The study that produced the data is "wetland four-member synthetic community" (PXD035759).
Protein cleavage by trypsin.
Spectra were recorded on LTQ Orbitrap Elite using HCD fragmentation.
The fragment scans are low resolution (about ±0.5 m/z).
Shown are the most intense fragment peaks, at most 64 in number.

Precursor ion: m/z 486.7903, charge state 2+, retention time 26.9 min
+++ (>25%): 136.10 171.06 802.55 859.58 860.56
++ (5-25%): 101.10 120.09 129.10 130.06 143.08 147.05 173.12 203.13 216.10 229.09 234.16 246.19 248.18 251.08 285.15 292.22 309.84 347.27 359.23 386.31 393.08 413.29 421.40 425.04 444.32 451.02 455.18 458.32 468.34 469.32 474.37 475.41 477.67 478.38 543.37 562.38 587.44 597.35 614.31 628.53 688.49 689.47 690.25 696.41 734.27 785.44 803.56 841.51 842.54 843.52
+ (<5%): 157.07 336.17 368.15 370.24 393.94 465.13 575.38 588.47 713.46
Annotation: 147.05 = y1, 246.19 = y2, 359.23 = y3, 474.37 = y4, 587.44 = y5, 688.49 = y6, 802.55 = y7, 859.58 = y8, 171.06 = b2, 285.15 = b3, 386.31 = b4, 614.31 = b6, 129.10 = y1-H2O, 841.51 = y8-H2O, 842.54 = y8-NH3, 368.15 = b4-H2O, 597.35 = b6-NH3, 143.08 = a2, 475.41 = y4 iso1, 588.47 = y5 iso1, 689.47 = y6 iso1, 803.56 = y7 iso1, 843.52 = y8-NH3 iso1, 860.56 = y8 iso1
Peptide: IGNTLDLVK 99%
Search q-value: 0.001
Neutral mass: 971.566 Da
Termini: one end was not made by the enzyme